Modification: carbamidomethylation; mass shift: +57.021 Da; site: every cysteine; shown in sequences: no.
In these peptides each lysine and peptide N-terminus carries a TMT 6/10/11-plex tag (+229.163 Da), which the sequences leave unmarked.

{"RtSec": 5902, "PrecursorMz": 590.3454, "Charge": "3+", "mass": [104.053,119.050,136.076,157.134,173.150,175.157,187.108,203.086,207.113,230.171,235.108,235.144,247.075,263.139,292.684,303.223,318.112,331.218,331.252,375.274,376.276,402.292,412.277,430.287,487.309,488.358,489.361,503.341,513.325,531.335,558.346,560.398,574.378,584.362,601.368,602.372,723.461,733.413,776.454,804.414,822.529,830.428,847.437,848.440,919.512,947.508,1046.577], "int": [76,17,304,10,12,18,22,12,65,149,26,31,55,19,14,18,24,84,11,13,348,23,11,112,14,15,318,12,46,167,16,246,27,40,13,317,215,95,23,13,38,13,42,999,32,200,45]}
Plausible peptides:
* TVTAMDVVYALK (confidence 0.99)
Modifications: only the fixed ones; Molecular formula: C75[13C]8H139N15[15N]2O22S; Mass error: -3.8 ppm; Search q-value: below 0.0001; Observed mass: 1768.014 Da
Interpreted peaks: imm(M) = 104.053, imm(Y) = 136.076, int AM = 203.086, int YA-CO = 207.113, whole tag = 230.171, int YA = 235.108, int VY-CO = 235.144, int MD = 247.075, int VY = 263.139, a1 = 303.223, int AMD = 318.112, b1 = 331.218, y1 = 376.276, a2 = 402.292, b2-H2O = 412.277, b2 = 430.287, y2 = 489.361, a3 = 503.341, b3-H2O = 513.325, b3 = 531.335, y3 = 560.398, a4 = 574.378, b4-H2O = 584.362, b4 = 602.372, y4 = 723.461, b5 = 733.413, y5 = 822.529, b6-H2O = 830.428, b6 = 848.440, a7 = 919.512, b7 = 947.508, b8 = 1046.577

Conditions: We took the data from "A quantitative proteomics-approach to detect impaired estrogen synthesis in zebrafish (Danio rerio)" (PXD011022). Organism: Danio rerio. Conditions of this sample: material: testis; time: 21 days exposure. Proteolysis: trypsin. Tandem mass spectra were obtained on Q Exactive.